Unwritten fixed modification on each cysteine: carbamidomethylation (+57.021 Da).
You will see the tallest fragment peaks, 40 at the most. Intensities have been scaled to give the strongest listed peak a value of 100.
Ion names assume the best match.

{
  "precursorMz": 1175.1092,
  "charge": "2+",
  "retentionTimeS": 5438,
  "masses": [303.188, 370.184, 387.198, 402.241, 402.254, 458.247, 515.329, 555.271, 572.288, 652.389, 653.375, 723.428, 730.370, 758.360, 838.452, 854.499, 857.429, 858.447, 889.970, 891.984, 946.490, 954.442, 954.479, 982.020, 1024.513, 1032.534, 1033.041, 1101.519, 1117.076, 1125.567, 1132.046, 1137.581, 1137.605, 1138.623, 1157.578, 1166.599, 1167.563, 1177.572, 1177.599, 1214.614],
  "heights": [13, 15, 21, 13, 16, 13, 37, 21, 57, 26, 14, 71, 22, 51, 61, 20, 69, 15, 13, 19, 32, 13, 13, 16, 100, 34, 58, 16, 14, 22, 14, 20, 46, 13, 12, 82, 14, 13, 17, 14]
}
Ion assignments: 1024.51 (y9); 1166.60 (p-NH3²⁺); 723.43 (y6); 857.43 (b7); 838.45 (y7); 1033.04 (y18²⁺ M+1); 572.29 (b5); 758.36 (b6); 1137.61 (y10); 515.33 (y4); 1032.53 (y18²⁺); 946.49 (y16²⁺); 652.39 (y5); 730.37 (a6); 1125.57 (y19²⁺); 387.20 (b3); 982.02 (y17²⁺); 1117.08 (y19-NH3²⁺); 458.25 (b4); 954.44 (b8-NH3); 402.24 (y3)
ID: VWTANWVNQLLADDAHLNLR
Confidence: 99%
Alternatives: n/a
Modified residues: none
Elemental formula: C106H161N31O30
Calculated monoisotopic mass: 2348.2026 Da
Error: +0.5 ppm
Protein match: Fimbrin (EDS130_LOCUS8419, A0A813XBR0)
Protein positions: 162-181
Measured neutral mass: 2348.204 Da

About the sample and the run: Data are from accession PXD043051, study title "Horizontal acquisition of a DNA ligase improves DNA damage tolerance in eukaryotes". The analysed material came from Adineta vaga. Recorded for this sample: material: whole animal soluble protein extract. The digesting enzyme was trypsin. Spectra from timsTOF Pro.